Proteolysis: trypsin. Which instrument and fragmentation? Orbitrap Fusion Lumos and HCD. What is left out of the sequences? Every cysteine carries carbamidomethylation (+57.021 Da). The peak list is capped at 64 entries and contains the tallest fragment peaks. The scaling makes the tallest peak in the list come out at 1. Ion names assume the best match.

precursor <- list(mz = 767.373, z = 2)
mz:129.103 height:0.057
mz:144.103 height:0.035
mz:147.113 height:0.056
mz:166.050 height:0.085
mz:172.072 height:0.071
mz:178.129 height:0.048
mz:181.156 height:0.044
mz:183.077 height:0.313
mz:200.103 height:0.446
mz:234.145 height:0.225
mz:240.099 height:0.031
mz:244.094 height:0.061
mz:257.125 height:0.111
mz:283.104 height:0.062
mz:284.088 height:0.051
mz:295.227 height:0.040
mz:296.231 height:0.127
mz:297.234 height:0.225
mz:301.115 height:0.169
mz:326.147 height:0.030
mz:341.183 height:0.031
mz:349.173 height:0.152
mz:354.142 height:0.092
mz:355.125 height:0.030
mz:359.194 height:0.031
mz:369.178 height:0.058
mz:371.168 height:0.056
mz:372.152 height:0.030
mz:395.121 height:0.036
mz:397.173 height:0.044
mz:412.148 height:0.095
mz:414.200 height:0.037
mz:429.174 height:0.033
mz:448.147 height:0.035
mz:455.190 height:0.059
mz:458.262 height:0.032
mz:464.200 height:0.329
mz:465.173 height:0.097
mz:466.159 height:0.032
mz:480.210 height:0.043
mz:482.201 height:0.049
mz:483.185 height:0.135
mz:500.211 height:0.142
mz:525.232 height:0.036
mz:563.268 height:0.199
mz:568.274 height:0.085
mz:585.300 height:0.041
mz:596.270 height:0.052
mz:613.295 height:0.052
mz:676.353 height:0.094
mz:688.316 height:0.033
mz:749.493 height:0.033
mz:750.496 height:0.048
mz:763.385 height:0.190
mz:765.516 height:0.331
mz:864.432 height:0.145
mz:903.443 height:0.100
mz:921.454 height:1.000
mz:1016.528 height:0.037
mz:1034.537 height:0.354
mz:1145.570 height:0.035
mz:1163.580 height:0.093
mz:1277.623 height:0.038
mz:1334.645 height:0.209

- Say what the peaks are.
  921.454 y9, 200.103 b2, 1034.537 y10, 464.200 y4, 183.077 b2-NH3, 234.145 y2, 1334.645 y13, 563.268 y5, 763.385 y7, 301.115 int(GNE), 349.173 y3, 864.432 y8, 500.211 b5, 483.185 b5-NH3, 257.125 b3, 903.443 y9-H2O, 676.353 y6, 1163.580 y11, 354.142 b4-NH3, 172.072 int(GN), 283.104 int(GNE-H2O), 244.094 int(NE), 129.103 y1-H2O, 147.113 y1, 371.168 b4, 596.270 b6-NH3, 613.295 b6, 482.201 b5-H2O, 585.300 a6, 1277.623 y12, 414.200 int(GNEI), 1016.528 y10-H2O, 1145.570 y11-H2O, 429.174 int(QGNE), 240.099 b3-NH3, 359.194 int(IGTS)

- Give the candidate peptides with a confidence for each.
  AQGNEIGTSLVDDSK
Confidence: 0.99

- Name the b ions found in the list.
  b2, b3, b4, b5 and b6.

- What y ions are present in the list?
  y1, y2, y3, y4, y5, y6, y7, y8, y9, y10, y11, y12 and y13.

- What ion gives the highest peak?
  The annotation at m/z 921.454 is y9, which stands for the last 9 residues (GTSLVDDSK), charge 1+.